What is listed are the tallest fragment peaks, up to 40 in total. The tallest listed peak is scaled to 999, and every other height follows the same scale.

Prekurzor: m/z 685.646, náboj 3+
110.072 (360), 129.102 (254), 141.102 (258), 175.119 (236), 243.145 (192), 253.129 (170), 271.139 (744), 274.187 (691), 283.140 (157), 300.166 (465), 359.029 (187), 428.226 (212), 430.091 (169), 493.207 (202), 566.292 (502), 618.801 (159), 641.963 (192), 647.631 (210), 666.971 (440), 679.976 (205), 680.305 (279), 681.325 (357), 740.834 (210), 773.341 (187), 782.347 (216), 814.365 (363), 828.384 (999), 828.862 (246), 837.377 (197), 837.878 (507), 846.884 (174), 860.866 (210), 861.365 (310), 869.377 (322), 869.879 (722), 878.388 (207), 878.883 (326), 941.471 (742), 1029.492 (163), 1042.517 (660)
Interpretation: GK[+114.0429]QM[+15.9949]EDGHTLFDYEVR
Reliability: 0.99
Not ruled out: none close
Modifications: a diglycine remnant of ubiquitin on K2 and oxidation on M4
Elemental formula: C87H131N25O31S
Calculated monoisotopic mass: 2053.9164 Da
Bonds covered: 11 of 15
Protein: E3 ubiquitin-protein ligase UHRF1 (UHRF1, Q96T88)
Protein's organism: Homo sapiens
Fragment annotation: Imm-H 110.072; y1 175.119; y2 274.187; b2-NH3 283.140; b2 300.166; b3 428.226; y4 566.292; y10++ 618.801; prec-NH3+++ 679.976; prec-NH3+++ isotope 680.305; y5 681.325; y12++ 740.834; y13++ 814.365; y6 828.384; y14-H2O++ 869.377; y14-NH3++ 869.879; y14++ 878.388; y14++ isotope 878.883; y7 941.471; y8 1042.517

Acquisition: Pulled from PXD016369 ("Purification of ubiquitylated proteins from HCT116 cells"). Taxon: Homo sapiens. Urea lysis with bortezomib; ubiquitylated proteins captured with biotinylated TR-TUBE and streptavidin beads, trypsin digestion, K-ε-GG antibody enrichment of di-Gly peptides, SDB/GC desalting; label-free LC-MS/MS on Q Exactive. Recorded for this sample: strain: HCT116; material: cells; health: colon carcinoma; treatment: untreated; dose: 0 M; time: 0 min; extract: di-Gly peptide enrichment of TUBE-captured ubiquitylated proteins. The digestion used trypsin. Instrument used: Q Exactive.